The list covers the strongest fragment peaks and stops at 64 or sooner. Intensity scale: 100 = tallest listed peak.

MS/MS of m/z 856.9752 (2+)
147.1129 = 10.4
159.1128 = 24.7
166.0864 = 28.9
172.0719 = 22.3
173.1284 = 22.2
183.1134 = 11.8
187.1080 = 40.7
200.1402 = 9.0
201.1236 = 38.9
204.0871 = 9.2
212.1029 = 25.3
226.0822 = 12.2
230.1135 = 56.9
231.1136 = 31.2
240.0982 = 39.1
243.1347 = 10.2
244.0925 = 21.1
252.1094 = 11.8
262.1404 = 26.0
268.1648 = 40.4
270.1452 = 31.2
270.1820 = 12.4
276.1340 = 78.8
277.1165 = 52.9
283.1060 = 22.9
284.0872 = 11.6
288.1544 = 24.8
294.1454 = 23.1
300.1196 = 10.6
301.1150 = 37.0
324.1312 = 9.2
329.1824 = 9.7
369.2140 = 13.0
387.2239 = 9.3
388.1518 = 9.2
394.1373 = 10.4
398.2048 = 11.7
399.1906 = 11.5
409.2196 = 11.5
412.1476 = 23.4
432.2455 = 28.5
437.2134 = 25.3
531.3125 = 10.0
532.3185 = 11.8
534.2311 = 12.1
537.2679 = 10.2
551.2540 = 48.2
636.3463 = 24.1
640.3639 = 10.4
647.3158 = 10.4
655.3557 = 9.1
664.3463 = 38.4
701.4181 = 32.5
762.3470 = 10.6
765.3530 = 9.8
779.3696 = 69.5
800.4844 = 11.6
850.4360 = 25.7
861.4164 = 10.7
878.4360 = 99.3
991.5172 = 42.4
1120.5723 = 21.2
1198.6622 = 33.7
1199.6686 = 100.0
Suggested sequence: VSVTQPDSVVGIVAVDK (confidence 99%)
Chemical formula: C75H129N19O26
Precursor mass error: +0.1 ppm
Explained intensity: 18%
Bonds covered: 9 of 16
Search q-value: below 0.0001
Source protein: CD109 antigen (CD109, A0A3Q2H3X2)
Residues: 653-669
Protein's organism: Equus caballus
Measured neutral mass: 1711.936 Da
Peaks accounted for:
y1 147.1129
a2 159.1128
b2 187.1080
y2 262.1404
b3-H2O 268.1648
b4-H2O 369.2140
b4 387.2239
y4 432.2455
y5 531.3125
y13-NH3 2+ 655.3557
y7 701.4181
y8 800.4844
y12 1198.6622

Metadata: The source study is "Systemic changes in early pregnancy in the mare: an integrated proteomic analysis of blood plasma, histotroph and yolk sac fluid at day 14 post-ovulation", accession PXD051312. The biological source of the sample is Equus caballus. Enzyme used for proteolysis: trypsin. The peptide ions were fragmented by HCD.